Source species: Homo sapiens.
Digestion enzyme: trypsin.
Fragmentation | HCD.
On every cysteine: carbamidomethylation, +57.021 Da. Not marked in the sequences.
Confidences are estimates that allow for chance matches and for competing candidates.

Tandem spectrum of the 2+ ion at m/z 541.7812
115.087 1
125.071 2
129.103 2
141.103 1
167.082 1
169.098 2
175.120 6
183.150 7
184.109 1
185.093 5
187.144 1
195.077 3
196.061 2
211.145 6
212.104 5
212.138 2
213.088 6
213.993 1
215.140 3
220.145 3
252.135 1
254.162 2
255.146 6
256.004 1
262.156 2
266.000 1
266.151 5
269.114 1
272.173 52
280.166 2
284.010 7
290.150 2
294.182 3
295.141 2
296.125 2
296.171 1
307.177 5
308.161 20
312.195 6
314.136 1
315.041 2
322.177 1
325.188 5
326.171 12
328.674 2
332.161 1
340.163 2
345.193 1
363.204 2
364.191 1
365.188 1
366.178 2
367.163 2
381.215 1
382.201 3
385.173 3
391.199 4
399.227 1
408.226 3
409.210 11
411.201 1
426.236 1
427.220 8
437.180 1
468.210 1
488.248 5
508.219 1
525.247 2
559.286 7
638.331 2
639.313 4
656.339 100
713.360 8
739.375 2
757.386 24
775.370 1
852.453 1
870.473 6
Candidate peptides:
1) N(+0.98)PLTPASEPR, 90%
2) NPLTPASEPR at M+1, 10%
Modifications: deamidation on N1
Theoretical neutral mass: 1081.5404 Da
Explained intensity: 76%
Cleavages seen: 7 of 9
Source protein: Steryl-sulfatase (STS, P08842)
Residues: 513-522
Neutral mass: 1081.548 Da
Order not shown by the fragments: N1-P2, S7-E8
Fragment matches (top candidate): internal-PA-CO = 141.103, internal-PA = 169.098, y(1) = 175.120, internal-PL-CO = 183.150, a(2) = 185.093, internal-LT-CO = 187.144, b(2)-H2O = 195.077, b(2)-NH3 = 196.061, internal-PL = 211.145, b(2) = 213.088, internal-LT = 215.140, y(2)-H2O = 254.162, y(2)-NH3 = 255.146, y(2) = 272.173, internal-PLT-H2O = 294.182, internal-SEP-H2O = 296.125, b(3)-H2O = 308.161, internal-PLT = 312.195, internal-SEP = 314.136, b(3) = 326.171, y(6)++ = 328.674, internal-PASE = 385.173, a(4) = 399.227, b(4)-H2O = 409.210, b(4) = 427.220, y(4) = 488.248, y(5) = 559.286, y(6)-H2O = 638.331, y(6)-NH3 = 639.313, y(6) = 656.339, y(7)-H2O = 739.375, y(7) = 757.386, y(8)-H2O = 852.453, y(8) = 870.473